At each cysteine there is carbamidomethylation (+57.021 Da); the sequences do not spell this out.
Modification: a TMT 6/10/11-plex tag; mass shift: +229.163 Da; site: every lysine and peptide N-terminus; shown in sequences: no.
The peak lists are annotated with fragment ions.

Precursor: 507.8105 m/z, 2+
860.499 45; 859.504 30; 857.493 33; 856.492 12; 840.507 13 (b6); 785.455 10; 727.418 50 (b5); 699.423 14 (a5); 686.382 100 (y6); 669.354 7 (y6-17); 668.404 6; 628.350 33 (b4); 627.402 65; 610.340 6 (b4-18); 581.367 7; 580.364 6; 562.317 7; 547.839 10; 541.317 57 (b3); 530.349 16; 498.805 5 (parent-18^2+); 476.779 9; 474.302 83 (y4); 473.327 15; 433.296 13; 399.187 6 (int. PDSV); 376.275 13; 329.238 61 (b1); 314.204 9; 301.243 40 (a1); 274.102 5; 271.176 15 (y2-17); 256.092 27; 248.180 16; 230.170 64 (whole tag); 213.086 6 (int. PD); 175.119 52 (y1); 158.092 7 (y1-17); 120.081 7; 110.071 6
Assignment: VPDSVIR [98%]
Calculated monoisotopic mass: 1013.6072 Da
Mass error: -0.8 ppm
Measured neutral mass: 1013.606 Da

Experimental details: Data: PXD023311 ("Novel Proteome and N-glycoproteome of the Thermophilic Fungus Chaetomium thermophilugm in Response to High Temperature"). Origin (species): Thermochaetoides thermophila. Conditions of this sample: strain: CGMCC 3.17990; material: mycelium; medium: CCM medium; time: 3 days growth; temperature: 30, 50 and 55 °C mixed in one TMT set; fraction: 6. Digestion protease: trypsin. Instrument = Q Exactive Plus; fragmentation = HCD.